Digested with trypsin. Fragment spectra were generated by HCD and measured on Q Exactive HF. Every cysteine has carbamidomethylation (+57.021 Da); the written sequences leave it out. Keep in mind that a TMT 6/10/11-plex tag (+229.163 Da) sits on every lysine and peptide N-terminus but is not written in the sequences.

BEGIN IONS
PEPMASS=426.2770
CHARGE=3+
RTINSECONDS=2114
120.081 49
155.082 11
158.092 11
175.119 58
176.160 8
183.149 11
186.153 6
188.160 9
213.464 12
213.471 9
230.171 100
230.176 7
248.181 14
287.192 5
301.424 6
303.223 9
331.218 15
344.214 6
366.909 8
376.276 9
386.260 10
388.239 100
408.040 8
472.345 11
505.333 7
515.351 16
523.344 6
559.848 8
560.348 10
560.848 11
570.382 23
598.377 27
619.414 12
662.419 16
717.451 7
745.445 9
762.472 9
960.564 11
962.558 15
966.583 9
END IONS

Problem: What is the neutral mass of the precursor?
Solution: The calculation (m/z − 1.00728) × 3 returns 1275.809 Da.

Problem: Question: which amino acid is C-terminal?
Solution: Residue: arginine (R).

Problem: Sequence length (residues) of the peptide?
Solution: Peptide length = 7 residues.

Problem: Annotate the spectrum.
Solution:
120.081 → F immonium
155.082 → GP internal
158.092 → y1-NH3
175.119 → y1
230.171 → intact tag
303.223 → a1
331.218 → b1
388.239 → b2
505.333 → FK internal
515.351 → y2-NH3
570.382 → a4
598.377 → b4
662.419 → y3-NH3
717.451 → a5
745.445 → b5

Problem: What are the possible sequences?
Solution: TGPLFKR 0.99

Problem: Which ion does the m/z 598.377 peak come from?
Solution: The peak at m/z 598.377 comes from b4, that is, the first 4 residues (TGPL), charge 1+.

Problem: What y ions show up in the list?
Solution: y1.

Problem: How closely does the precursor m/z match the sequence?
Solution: The computed m/z is 426.2762; the error is therefore +1.8 ppm.

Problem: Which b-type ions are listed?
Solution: b1, b2, b4 and b5.